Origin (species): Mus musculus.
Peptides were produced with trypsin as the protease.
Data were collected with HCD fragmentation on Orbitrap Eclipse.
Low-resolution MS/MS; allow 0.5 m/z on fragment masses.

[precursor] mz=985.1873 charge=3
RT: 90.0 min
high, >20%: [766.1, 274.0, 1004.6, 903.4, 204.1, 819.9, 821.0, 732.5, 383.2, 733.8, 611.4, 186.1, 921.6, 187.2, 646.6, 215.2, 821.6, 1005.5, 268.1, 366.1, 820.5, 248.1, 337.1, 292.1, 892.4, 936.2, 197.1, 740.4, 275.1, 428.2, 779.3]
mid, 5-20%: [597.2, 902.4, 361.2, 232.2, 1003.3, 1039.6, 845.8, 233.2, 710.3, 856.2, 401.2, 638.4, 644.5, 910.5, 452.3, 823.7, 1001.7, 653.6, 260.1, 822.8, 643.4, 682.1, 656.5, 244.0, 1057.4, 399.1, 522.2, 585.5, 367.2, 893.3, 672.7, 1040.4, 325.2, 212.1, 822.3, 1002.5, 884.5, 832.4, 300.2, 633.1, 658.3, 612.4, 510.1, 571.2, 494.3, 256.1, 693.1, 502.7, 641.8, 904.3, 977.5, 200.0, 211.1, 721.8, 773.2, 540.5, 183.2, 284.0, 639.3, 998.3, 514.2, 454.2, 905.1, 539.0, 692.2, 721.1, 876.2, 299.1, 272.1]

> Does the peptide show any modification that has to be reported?
Yes. Modification(s): carbamidomethylation on C17.

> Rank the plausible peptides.
ITWLAESTHALSIPAVC(+57.02)VTYEHLITK (0.99)

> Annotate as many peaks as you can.
248.1: y2
361.2: y3
611.4: y5
740.4: y6
903.4: y7
1004.6: y8
766.1: y13^2
215.2: b2
401.2: b3
514.2: b4
902.4: b8
1039.6: b9
383.2: b3-H2O
884.5: b8-H2O
904.3: y7 13C
1005.5: y8 13C
1040.4: b9 13C

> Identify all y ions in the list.
y2, y3, y5, y6, y7, y8 and y13.